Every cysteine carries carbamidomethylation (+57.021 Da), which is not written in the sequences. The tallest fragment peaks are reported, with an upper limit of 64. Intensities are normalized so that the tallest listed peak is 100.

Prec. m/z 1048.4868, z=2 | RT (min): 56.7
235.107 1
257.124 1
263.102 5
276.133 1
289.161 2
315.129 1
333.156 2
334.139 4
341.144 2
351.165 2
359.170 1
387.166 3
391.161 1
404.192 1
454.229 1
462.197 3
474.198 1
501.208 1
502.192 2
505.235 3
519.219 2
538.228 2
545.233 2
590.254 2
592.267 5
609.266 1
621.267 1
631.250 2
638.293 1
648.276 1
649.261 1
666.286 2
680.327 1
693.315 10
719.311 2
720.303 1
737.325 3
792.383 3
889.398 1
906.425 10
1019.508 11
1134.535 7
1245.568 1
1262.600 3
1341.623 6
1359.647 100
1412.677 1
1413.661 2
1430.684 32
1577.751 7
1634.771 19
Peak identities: y2 at 289.161, y4 at 505.235, y5 at 592.267, y6 at 693.315, y7 at 792.383, y8 at 906.425, y9 at 1019.508, y10 at 1134.535, y11 at 1262.600, y12 at 1359.647, y12++ at 680.327, y13 at 1430.684, y14 at 1577.751, y15 at 1634.771, b2 at 263.102, b3 at 334.139, b4 at 462.197, b5 at 519.219, b6 at 666.286, b7 at 737.325, y8-NH3 at 889.398, y11-NH3 at 1245.568, y13-H2O at 1412.677, y13-NH3 at 1413.661, b5-H2O at 501.208, b5-NH3 at 502.192, b6-H2O at 648.276, b6-NH3 at 649.261, b7-H2O at 719.311, b7-NH3 at 720.303, a2 at 235.107, a6 at 638.293, AQG internal at 257.124, GFA internal at 276.133, DAQ internal at 315.129, QGF internal at 333.156, PQD internal at 341.144, AQGF internal at 404.192, PQDI internal at 454.229
Sequences that fit:
1. FDAQGFAPQDINVTSSENR [99%]
Mods: none | Elemental formula: C89H134N26O33 | Matched intensity: 91% | Bonds covered: 15 of 18 | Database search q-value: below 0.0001 | Residues the ladder does not order: F1-D2, S16-E17, N18-R19

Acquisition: Species: Schistosoma mansoni. Sample conditions: material: esophageal fragment of adult worm; time: adult, 45 days after mouse infection. Enzyme: trypsin. Instrument | Q Exactive HF.